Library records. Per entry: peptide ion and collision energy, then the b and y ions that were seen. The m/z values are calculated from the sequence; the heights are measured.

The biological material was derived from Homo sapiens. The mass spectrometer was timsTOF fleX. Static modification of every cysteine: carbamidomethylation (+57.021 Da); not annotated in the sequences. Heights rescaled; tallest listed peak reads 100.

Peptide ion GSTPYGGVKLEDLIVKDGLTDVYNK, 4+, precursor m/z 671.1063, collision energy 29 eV
<pre>
<p m="626.333" h="100"/> (y11 2+)
<p m="739.417" h="94"/> (y13 2+)
<p m="576.798" h="88"/> (y10 2+)
<p m="638.314" h="84"/> (y5)
<p m="682.875" h="79"/> (y12 2+)
<p m="1088.597" h="79"/> (y20 2+)
<p m="796.930" h="77"/> (y14 2+)
<p m="917.993" h="67"/> (y16 2+)
<p m="424.219" h="57"/> (y3)
<p m="852.446" h="51"/> (y7)
<p m="861.451" h="50"/> (y15 2+)
<p m="1024.495" h="39"/> (y9)
<p m="1152.589" h="27"/> (y10)
<p m="523.287" h="13"/> (y4)
</pre>

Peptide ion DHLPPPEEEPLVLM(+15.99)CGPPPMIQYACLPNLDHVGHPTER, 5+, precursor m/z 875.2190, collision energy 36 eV
<pre>
<p m="502.262" h="100"/> (y4)
<p m="1183.565" h="100"/> (b21 2+)
<p m="1271.620" h="97"/> (y22 2+)
<p m="463.230" h="96"/> (b4)
<p m="524.252" h="91"/> (y9 2+)
<p m="1247.594" h="91"/> (b22 2+)
<p m="571.262" h="88"/> (b10 2+)
<p m="458.214" h="84"/> (b8 2+)
<p m="1003.979" h="78"/> (y17 2+)
<p m="742.884" h="77"/> (y13 2+)
<p m="822.899" h="75"/> (y14 2+)
<p m="939.949" h="73"/> (y16 2+)
<p m="522.735" h="72"/> (b9 2+)
<p m="560.283" h="71"/> (b5)
<p m="366.177" h="67"/> (b3)
<p m="1127.023" h="67"/> (b20 2+)
<p m="733.880" h="65"/> (b13 2+)
<p m="677.338" h="60"/> (b12 2+)
<p m="1060.521" h="57"/> (y18 2+)
<p m="1174.567" h="56"/> (y20 2+)
<p m="627.804" h="54"/> (b11 2+)
<p m="858.418" h="53"/> (y15 2+)
<p m="696.342" h="50"/> (y6)
<p m="786.378" h="49"/> (b7)
<p m="639.321" h="48"/> (y5)
<p m="964.450" h="46"/> (b17 2+)
<p m="1466.753" h="46"/> (b13)
<p m="580.794" h="45"/> (y10 2+)
<p m="807.398" h="44"/> (b14 2+)
<p m="915.924" h="41"/> (b16 2+)
<p m="932.470" h="40"/> (y8)
<p m="637.815" h="39"/> (y11 2+)
<p m="1300.131" h="37"/> (y23 2+)
<p m="1047.497" h="35"/> (y9)
<p m="915.421" h="32"/> (b8)
<p m="1044.463" h="29"/> (b9)
<p m="686.342" h="25"/> (y12 2+)
<p m="1353.668" h="23"/> (b12)
<p m="1364.645" h="11"/> (b24 2+)
<p m="1254.600" h="10"/> (b11)
<p m="1444.660" h="9"/> (b25 2+)
</pre>

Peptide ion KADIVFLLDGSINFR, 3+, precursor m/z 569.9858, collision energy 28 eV
<pre>
<p m="787.471" h="100"/> (b7)
<p m="808.395" h="76"/> (y7)
<p m="693.368" h="58"/> (y6)
<p m="674.387" h="52"/> (b6)
<p m="527.319" h="31"/> (b5)
<p m="549.314" h="29"/> (y4)
<p m="921.479" h="28"/> (y8)
<p m="636.346" h="26"/> (y5)
<p m="767.419" h="20"/> (b14 2+)
<p m="436.230" h="18"/> (y3)
<p m="428.250" h="15"/> (b4)
<p m="1072.604" h="15"/> (b10)
<p m="1159.636" h="14"/> (b11)
<p m="580.322" h="13"/> (b11 2+)
<p m="315.166" h="13"/> (b3)
<p m="1015.582" h="12"/> (b9)
<p m="900.555" h="12"/> (b8)
<p m="1181.631" h="10"/> (y10)
<p m="450.781" h="10"/> (b8 2+)
<p m="1034.563" h="8"/> (y9)
</pre>

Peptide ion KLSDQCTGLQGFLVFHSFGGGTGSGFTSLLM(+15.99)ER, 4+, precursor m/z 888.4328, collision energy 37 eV
<pre>
<p m="732.334" h="100"/> (b6)
<p m="1062.023" h="82"/> (b19 2+)
<p m="764.397" h="80"/> (y6)
<p m="451.197" h="73"/> (y3)
<p m="1033.512" h="73"/> (b18 2+)
<p m="1012.513" h="67"/> (y8)
<p m="865.445" h="64"/> (y7)
<p m="1210.589" h="56"/> (y23 2+)
<p m="572.304" h="55"/> (b5)
<p m="564.281" h="48"/> (y4)
<p m="1069.535" h="38"/> (y9)
<p m="1270.105" h="36"/> (b25 2+)
<p m="1485.700" h="15"/> (y15)
</pre>

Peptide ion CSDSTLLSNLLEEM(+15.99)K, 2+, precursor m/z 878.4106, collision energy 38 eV
<pre>
<p m="777.345" h="100"/> (b7)
<p m="552.233" h="99"/> (y4)
<p m="665.317" h="90"/> (y5)
<p m="979.477" h="81"/> (y8)
<p m="1205.645" h="77"/> (y10)
<p m="778.401" h="72"/> (y6)
<p m="664.261" h="70"/> (b6)
<p m="1092.561" h="57"/> (y9)
<p m="978.420" h="55"/> (b9)
<p m="423.191" h="43"/> (y3)
<p m="450.129" h="43"/> (b4)
<p m="864.377" h="32"/> (b8)
<p m="892.444" h="13"/> (y7)
<p m="1306.692" h="13"/> (y11)
</pre>

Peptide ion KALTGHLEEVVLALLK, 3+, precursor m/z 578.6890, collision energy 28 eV
<pre>
<p m="632.387" h="100"/> (y11 2+)
<p m="803.482" h="98"/> (y15 2+)
<p m="539.798" h="86"/> (b10 2+)
<p m="681.393" h="82"/> (b13 2+)
<p m="850.478" h="63"/> (b8)
<p m="490.264" h="61"/> (b9 2+)
<p m="711.422" h="60"/> (y13 2+)
<p m="656.471" h="57"/> (y6)
<p m="608.352" h="50"/> (b6)
<p m="884.582" h="50"/> (y8)
<p m="1013.624" h="50"/> (y9)
<p m="645.874" h="48"/> (b12 2+)
<p m="755.539" h="47"/> (y7)
<p m="767.964" h="46"/> (y14 2+)
<p m="260.197" h="38"/> (y2)
<p m="471.293" h="37"/> (b5)
<p m="589.332" h="30"/> (b11 2+)
<p m="979.521" h="21"/> (b9)
</pre>

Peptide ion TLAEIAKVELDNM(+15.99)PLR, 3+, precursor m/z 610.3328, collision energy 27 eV
<pre>
<p m="807.930" h="100"/> (y14 2+)
<p m="437.726" h="38"/> (y7 2+)
<p m="592.332" h="36"/> (b11 2+)
<p m="615.829" h="33"/> (y10 2+)
<p m="761.361" h="27"/> (y6)
<p m="772.411" h="26"/> (y13 2+)
<p m="1102.556" h="25"/> (y9)
<p m="532.291" h="24"/> (y4)
<p m="1183.657" h="24"/> (b11)
<p m="955.546" h="24"/> (b9)
<p m="651.348" h="23"/> (y11 2+)
<p m="502.247" h="22"/> (y8 2+)
<p m="646.334" h="21"/> (y5)
<p m="385.256" h="19"/> (y3)
<p m="874.445" h="19"/> (y7)
<p m="528.303" h="18"/> (b5)
<p m="826.503" h="17"/> (b8)
<p m="727.435" h="12"/> (b7)
<p m="415.219" h="11"/> (b4)
<p m="707.890" h="6"/> (y12 2+)
<p m="1003.488" h="5"/> (y8)
</pre>

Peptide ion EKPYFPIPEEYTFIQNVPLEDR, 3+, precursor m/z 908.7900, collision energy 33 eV
<pre>
<p m="629.325" h="100"/> (y5)
<p m="970.495" h="48"/> (y8)
<p m="842.437" h="39"/> (y7)
<p m="1048.522" h="30"/> (b17 2+)
<p m="875.466" h="25"/> (b7)
<p m="877.937" h="24"/> (b14 2+)
<p m="941.967" h="22"/> (b15 2+)
<p m="1030.520" h="20"/> (y17 2+)
<p m="542.293" h="18"/> (y9 2+)
<p m="290.146" h="17"/> (y2)
<p m="485.751" h="15"/> (y8 2+)
<p m="666.351" h="14"/> (y11 2+)
<p m="615.828" h="14"/> (y10 2+)
<p m="747.861" h="13"/> (b12 2+)
<p m="998.988" h="13"/> (b16 2+)
<p m="821.395" h="12"/> (b13 2+)
<p m="812.404" h="12"/> (y13 2+)
<p m="1083.579" h="12"/> (y9)
<p m="315.166" h="11"/> (y5 2+)
<p m="381.695" h="10"/> (b6 2+)
<p m="486.763" h="10"/> (b8 2+)
<p m="1104.055" h="10"/> (y18 2+)
<p m="728.394" h="9"/> (y6)
<p m="747.883" h="9"/> (y12 2+)
<p m="925.452" h="9"/> (y15 2+)
<p m="1234.113" h="8"/> (y20 2+)
<p m="762.382" h="8"/> (b6)
<p m="1218.112" h="8"/> (b20 2+)
<p m="1393.667" h="7"/> (b11)
<p m="1494.759" h="7"/> (y12)
<p m="532.273" h="7"/> (y4)
<p m="1097.049" h="7"/> (b18 2+)
<p m="1230.604" h="7"/> (b10)
<p m="697.337" h="7"/> (b11 2+)
<p m="1101.562" h="7"/> (b9)
<p m="665.329" h="6"/> (b5)
<p m="972.519" h="6"/> (b8)
<p m="1230.648" h="5"/> (y10)
<p m="518.261" h="5"/> (b4)
<p m="1494.715" h="4"/> (b12)
<p m="421.722" h="3"/> (y7 2+)
<p m="419.188" h="3"/> (y3)
<p m="1331.695" h="2"/> (y11)
</pre>

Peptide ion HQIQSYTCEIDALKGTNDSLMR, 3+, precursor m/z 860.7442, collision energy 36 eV
<pre>
<p m="511.258" h="100"/> (y9 2+)
<p m="1158.054" h="84"/> (y20 2+)
<p m="603.319" h="83"/> (y11 2+)
<p m="861.911" h="83"/> (y15 2+)
<p m="688.301" h="79"/> (b11 2+)
<p m="781.896" h="73"/> (y14 2+)
<p m="1134.594" h="71"/> (y10)
<p m="723.820" h="66"/> (b12 2+)
<p m="717.375" h="60"/> (y13 2+)
<p m="735.345" h="60"/> (y6)
<p m="507.267" h="57"/> (b4)
<p m="266.125" h="51"/> (b2)
<p m="912.435" h="50"/> (y16 2+)
<p m="757.363" h="47"/> (b6)
<p m="993.967" h="45"/> (y17 2+)
<p m="1222.083" h="44"/> (y21 2+)
<p m="379.209" h="42"/> (b3)
<p m="506.276" h="41"/> (y4)
<p m="1559.716" h="36"/> (b13)
<p m="1205.631" h="32"/> (y11)
<p m="1021.510" h="28"/> (y9)
<p m="1037.979" h="28"/> (b18 2+)
<p m="1018.441" h="27"/> (b8)
<p m="893.415" h="21"/> (y8)
<p m="1320.658" h="18"/> (y12)
</pre>

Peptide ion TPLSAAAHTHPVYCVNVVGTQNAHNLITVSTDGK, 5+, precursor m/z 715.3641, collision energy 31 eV
<pre>
<p m="803.396" h="100"/> (b15 2+)
<p m="860.417" h="85"/> (b16 2+)
<p m="753.862" h="73"/> (b14 2+)
<p m="628.336" h="64"/> (y12 2+)
<p m="828.421" h="63"/> (y16 2+)
<p m="984.511" h="56"/> (y19 2+)
<p m="673.846" h="49"/> (b13 2+)
<p m="494.254" h="46"/> (b10 2+)
<p m="420.209" h="45"/> (y4)
<p m="927.489" h="40"/> (y18 2+)
<p m="799.910" h="37"/> (y15 2+)
<p m="319.161" h="34"/> (y3)
<p m="507.241" h="32"/> (y5)
<p m="1255.664" h="32"/> (y12)
<p m="1346.685" h="32"/> (b13)
<p m="877.955" h="30"/> (y17 2+)
<p m="820.441" h="29"/> (y8)
<p m="685.357" h="28"/> (y13 2+)
<p m="592.315" h="22"/> (b12 2+)
<p m="1047.568" h="19"/> (y10)
<p m="707.357" h="15"/> (y7)
<p m="909.951" h="13"/> (b17 2+)
<p m="987.501" h="12"/> (b10)
<p m="1102.549" h="5"/> (b21 2+)
</pre>